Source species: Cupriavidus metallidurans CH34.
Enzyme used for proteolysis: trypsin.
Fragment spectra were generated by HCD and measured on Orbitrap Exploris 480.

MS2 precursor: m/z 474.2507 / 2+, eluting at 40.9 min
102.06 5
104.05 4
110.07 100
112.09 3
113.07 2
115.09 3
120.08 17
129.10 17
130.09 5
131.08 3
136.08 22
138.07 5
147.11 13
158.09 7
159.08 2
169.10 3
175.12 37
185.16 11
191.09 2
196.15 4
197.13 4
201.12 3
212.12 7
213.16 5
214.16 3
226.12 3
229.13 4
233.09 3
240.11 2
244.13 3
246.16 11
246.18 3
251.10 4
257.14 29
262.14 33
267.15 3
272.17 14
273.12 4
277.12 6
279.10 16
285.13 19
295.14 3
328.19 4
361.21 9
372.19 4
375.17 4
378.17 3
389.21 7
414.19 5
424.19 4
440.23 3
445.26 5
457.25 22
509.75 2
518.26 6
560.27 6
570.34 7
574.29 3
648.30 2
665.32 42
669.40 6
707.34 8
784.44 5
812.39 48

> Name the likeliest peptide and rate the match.
YDVLPANR (prob. 98%)

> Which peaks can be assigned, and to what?
| m/z | ion |
|---|---|
| 112.09 | imm R-NH3 |
| 136.08 | imm Y |
| 158.09 | y1-NH3 |
| 175.12 | y1 |
| 229.13 | y4^2 |
| 251.10 | a2 |
| 279.10 | b2 |
| 328.19 | internal-DVL |
| 378.17 | b3 |
| 440.23 | y4-NH3 |
| 457.25 | y4 |
| 570.34 | y5 |
| 669.40 | y6 |
| 784.44 | y7 |
Probable second peptide in the scan: HFFEVDR/2 at m/z 475.23, with b2 285.13, y3 389.21, y4 518.26, y5 665.32, y6 812.39